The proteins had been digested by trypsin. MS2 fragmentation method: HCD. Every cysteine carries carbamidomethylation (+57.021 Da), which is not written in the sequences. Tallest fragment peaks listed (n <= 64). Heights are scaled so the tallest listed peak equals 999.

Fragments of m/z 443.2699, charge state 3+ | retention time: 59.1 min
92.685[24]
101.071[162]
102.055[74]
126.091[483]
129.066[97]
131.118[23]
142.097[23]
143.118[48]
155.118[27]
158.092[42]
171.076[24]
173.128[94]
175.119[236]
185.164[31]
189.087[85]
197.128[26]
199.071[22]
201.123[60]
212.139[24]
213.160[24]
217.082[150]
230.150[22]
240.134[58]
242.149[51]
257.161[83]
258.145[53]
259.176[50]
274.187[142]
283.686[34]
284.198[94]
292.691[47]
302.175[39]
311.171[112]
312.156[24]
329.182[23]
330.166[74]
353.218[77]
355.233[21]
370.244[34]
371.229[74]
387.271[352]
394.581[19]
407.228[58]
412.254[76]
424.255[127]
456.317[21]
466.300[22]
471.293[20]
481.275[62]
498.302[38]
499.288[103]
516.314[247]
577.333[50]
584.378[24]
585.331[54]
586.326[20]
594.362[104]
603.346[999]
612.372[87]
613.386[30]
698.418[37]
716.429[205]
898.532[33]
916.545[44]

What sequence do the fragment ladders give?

For the precursor at m/z 443.2699 in charge state 3+, the neutral mass is 1326.788 Da.

y series, C-terminal residue first, counted from water plus a proton (19.018):
y1 175.119: +156.101 = R
y2 274.187: +99.068 = V
y3 387.271: +113.084 = L/I
y4 516.314: +129.043 = E
y5 603.346: +87.032 = S
y6 716.429: +113.083 = L/I
y8 916.545: +200.116 = maybe L/I + S, or T + V; order not shown
Whole peptide (MH+) minus the last y ion: 411.25 = an unresolved gap

b series read N-terminus first; origin at a proton (1.007):
b ion 129.066: +128.059 = maybe Q, or A + G; order not shown
b ion 242.149: +113.083 = L/I
b ion 412.254: +170.105 = maybe A + V, or G + L/I; order not shown
b ion 499.288: +87.034 = S
b ion 612.372: +113.084 = L/I

Result: <gap 128.059>L<gap 170.105>SLLSELVR, incomplete where a mass is shown. L = Leu or Ile.

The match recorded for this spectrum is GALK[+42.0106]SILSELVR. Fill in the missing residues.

128.059: GA, 128.059 by calculation
170.105: K[+42.0106], 170.106 by calculation
Whole peptide: calculated 1326.787 Da, measured 1326.788.

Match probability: 90%
Interpreted peaks: 175.119 -> y1 +R | 274.187 -> y2 +V | 387.271 -> y3 +L | 516.314 -> y4 +E | 603.346 -> y5 +S | 302.175 -> y5^2 | 716.429 -> y6 +L | 916.545 -> y8 +SI | 129.066 -> b2 +GA | 242.149 -> b3 +L | 412.254 -> b4 +K[+42.0106] | 499.288 -> b5 +S | 612.372 -> b6 +I | 158.092 -> y1-17 | 257.161 -> y2-17 | 370.244 -> y3-17 | 498.302 -> y4-18 | 585.331 -> y5-18 | 698.418 -> y6-18 | 898.532 -> y8-18 | 481.275 -> b5-18 | 594.362 -> b6-18 | 101.071 -> a2 | 471.293 -> a5 | 584.378 -> a6 | 173.128 -> internal-SI-28 | 185.164 -> internal-LV-28 | 189.087 -> internal-SE-28 | 199.071 -> internal-SE-18 | 201.123 -> internal-SI | 213.160 -> internal-LV | 217.082 -> internal-SE | 230.150 -> internal-K[+42.0106]S-28 | 240.134 -> internal-K[+42.0106]S-18 | 258.145 -> internal-K[+42.0106]S | 284.198 -> internal-LK[+42.0106] | 312.156 -> internal-LSE-18 | 330.166 -> internal-LSE | 353.218 -> internal-LK[+42.0106]S-18 | 355.233 -> internal-ALK[+42.0106] | 371.229 -> internal-LK[+42.0106]S | 102.055 -> imm E | 126.091 -> imm K(ac)-17 | 143.118 -> imm K(ac)